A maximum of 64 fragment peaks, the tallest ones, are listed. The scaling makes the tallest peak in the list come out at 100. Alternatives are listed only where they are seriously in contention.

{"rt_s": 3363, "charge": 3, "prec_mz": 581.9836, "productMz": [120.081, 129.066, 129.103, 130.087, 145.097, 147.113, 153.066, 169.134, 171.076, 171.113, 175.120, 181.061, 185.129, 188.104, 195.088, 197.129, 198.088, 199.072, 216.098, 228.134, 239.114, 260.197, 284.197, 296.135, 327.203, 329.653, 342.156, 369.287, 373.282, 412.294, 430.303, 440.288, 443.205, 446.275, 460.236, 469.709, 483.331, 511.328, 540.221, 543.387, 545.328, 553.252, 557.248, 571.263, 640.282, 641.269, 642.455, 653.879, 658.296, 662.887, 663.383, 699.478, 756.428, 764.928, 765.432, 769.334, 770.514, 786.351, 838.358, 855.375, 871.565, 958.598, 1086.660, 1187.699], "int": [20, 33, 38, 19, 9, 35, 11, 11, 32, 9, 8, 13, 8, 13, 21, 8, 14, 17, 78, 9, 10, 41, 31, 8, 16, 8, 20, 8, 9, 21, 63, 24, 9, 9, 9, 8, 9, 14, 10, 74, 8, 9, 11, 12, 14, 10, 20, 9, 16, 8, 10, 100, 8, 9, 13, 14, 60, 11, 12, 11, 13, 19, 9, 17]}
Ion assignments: 120.081 imm(F); 129.066 int AG; 129.103 y1-H2O; 130.087 y1-NH3; 147.113 y1; 171.113 int LG; 188.104 a2; 195.088 int GH; 198.088 b2-H2O; 199.072 b2-NH3; 216.098 b2; 228.134 int AGV; 239.114 int HT; 260.197 y2; 284.197 int LGL; 296.135 int GHT; 327.203 int GVLG; 329.653 b6 2+; 342.156 int FGH; 373.282 y3; 412.294 y4-H2O; 430.303 y4; 443.205 int FGHT; 540.221 b5-NH3; 543.387 y5; 557.248 b5; 640.282 b6-H2O; 641.269 b6-NH3; 642.455 y6; 653.879 y13-H2O 2+; 658.296 b6; 662.887 y13 2+; 663.383 y13 2+ 13C; 699.478 y7; 764.928 y15 2+; 765.432 y15 2+ 13C; 769.334 b7-NH3; 770.514 y8; 786.351 b7; 855.375 b8-H2O; 871.565 y9; 958.598 y10; 1086.660 y11; 1187.699 y12
Possible identities:
* TNFGHTQSTAGVLGLIK, secure
Calculated mass: 1742.9315 Da; Intensity explained: 81%; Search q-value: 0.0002; Protein's organism: Mycobacterium tuberculosis; Precursor neutral mass: 1742.929 Da

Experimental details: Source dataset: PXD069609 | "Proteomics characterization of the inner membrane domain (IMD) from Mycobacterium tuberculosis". The sample under study is from Mycobacterium tuberculosis TBR27. Membrane domains of Mycobacterium tuberculosis were separated by sucrose density gradient into the inner membrane domain (IMD) and the conventional plasma membrane-cell wall fraction (PM-CW). Proteomes were compared in biological triplicates. A separate IP experiment used PyrD-HA to purify IMD vesicles, with wild-type as negative control. Protein cleavage by trypsin. Spectrometer: Q Exactive.